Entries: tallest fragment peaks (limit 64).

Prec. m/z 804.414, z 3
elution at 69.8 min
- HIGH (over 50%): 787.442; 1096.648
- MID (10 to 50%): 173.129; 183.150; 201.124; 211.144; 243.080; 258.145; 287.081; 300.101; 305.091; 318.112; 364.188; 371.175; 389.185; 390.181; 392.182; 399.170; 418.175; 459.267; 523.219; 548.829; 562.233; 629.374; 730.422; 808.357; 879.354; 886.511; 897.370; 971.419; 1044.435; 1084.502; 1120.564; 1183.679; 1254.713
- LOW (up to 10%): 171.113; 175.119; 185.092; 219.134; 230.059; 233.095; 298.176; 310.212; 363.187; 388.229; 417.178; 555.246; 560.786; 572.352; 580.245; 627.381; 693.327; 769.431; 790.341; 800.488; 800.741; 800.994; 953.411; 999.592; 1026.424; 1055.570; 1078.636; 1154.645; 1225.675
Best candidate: SLYSDEMAFLASPLVGTGIAVNR (prob. 0.99)
Calculated mass: 2410.2202 Da
Matched intensity: 58%
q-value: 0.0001
Source protein: Uncharacterized protein sll1526 (sll1526, P74360)
Precursor neutral mass: 2410.220 Da
Peak labels:
171.113 → internal GI
173.129 → a2
175.119 → y1
183.150 → internal PL-CO
185.092 → internal SP
201.124 → b2
211.144 → internal PL
258.145 → internal VGT
298.176 → internal SPL
310.212 → internal PLV
364.188 → b3
388.229 → y3
459.267 → y4
548.829 → y11 2+
572.352 → y5
629.374 → y6
730.422 → y7
769.431 → y8-H2O
787.442 → y8
879.354 → b8-H2O
886.511 → y9
897.370 → b8
999.592 → y10
1026.424 → b9-H2O
1044.435 → b9
1078.636 → y11-H2O
1096.648 → y11
1183.679 → y12
1254.713 → y13
Likely co-fragmented peptide: EMGVYLDYIC(cam)SGLS, charge 2, m/z 803.86; its peaks: y2 219.134, b3 318.112, y4 363.187, b4 417.178, y5 523.219, b5 580.245, b6 693.327, b7 808.357, b8 971.419, b9 1084.502

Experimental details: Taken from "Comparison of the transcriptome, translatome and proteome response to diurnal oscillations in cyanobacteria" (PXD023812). Organism(s): Synechocystis sp. PCC 6803 substr. GT-I. Bead-beating lysis in 8 M urea/TEAB, DTT/CAA reduction-alkylation, Lys-C then trypsin digestion, C18 Sep-Pak cleanup; nanoLC on 50 cm C18 column, 90 min gradient, Q Exactive HF data-dependent Top 8 acquisition. The sample: strain: PCC 6803 substrain GT-I; material: cells; medium: BG-11; setting: turbidostat photobioreactor, artificial day-night light regime, 7% CO2. For digestion, trypsin was used. Which instrument and fragmentation? Q Exactive HF and HCD.